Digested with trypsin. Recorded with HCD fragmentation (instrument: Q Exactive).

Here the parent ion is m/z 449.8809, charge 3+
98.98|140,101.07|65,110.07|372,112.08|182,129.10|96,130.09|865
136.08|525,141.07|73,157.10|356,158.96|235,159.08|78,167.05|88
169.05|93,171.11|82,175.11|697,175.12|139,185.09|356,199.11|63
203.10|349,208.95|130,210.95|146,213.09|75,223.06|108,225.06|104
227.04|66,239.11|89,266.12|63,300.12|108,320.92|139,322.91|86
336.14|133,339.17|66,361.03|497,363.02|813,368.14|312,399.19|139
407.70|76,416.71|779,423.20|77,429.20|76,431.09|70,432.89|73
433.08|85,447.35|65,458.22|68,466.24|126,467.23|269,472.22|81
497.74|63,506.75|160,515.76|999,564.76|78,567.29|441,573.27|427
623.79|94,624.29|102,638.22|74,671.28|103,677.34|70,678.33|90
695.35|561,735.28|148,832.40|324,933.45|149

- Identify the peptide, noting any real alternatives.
  TTDPTHQTYQR
How sure: very high, 99%
Runners-up: none in contention

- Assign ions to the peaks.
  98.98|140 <unassigned>,101.07|65 <imm(Q)>,110.07|372 <imm(H)>,112.08|182 <unassigned>,129.10|96 <unassigned>,130.09|865 <unassigned>
136.08|525 <imm(Y)>,141.07|73 <unassigned>,157.10|356 <unassigned>,158.96|235 <unassigned>,159.08|78 <unassigned>,167.05|88 <unassigned>
169.05|93 <unassigned>,171.11|82 <PT-CO internal>,175.11|697 <a2>,175.12|139 <y1>,185.09|356 <b2-H2O>,199.11|63 <PT internal>
203.10|349 <b2>,208.95|130 <unassigned>,210.95|146 <unassigned>,213.09|75 <DP internal>,223.06|108 <unassigned>,225.06|104 <unassigned>
227.04|66 <unassigned>,239.11|89 <TH internal>,266.12|63 <HQ internal>,300.12|108 <b3-H2O>,320.92|139 <unassigned>,322.91|86 <unassigned>
336.14|133 <unassigned>,339.17|66 <y5-H2O^2>,361.03|497 <unassigned>,363.02|813 <unassigned>,368.14|312 <unassigned>,399.19|139 <unassigned>
407.70|76 <y6-H2O^2>,416.71|779 <y6^2>,423.20|77 <unassigned>,429.20|76 <unassigned>,431.09|70 <unassigned>,432.89|73 <unassigned>
433.08|85 <unassigned>,447.35|65 <unassigned>,458.22|68 <y7-H2O^2>,466.24|126 <y3>,467.23|269 <y7^2>,472.22|81 <unassigned>
497.74|63 <unassigned>,506.75|160 <y8-H2O^2>,515.76|999 <y8^2>,564.76|78 <y9-NH3^2>,567.29|441 <y4>,573.27|427 <y9^2>
623.79|94 <y10^2>,624.29|102 <y10^2+i>,638.22|74 <unassigned>,671.28|103 <unassigned>,677.34|70 <y5-H2O>,678.33|90 <y5-NH3>
695.35|561 <y5>,735.28|148 <unassigned>,832.40|324 <y6>,933.45|149 <y7>

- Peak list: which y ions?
  y1, y3, y4, y5, y6, y7, y8, y9 and y10.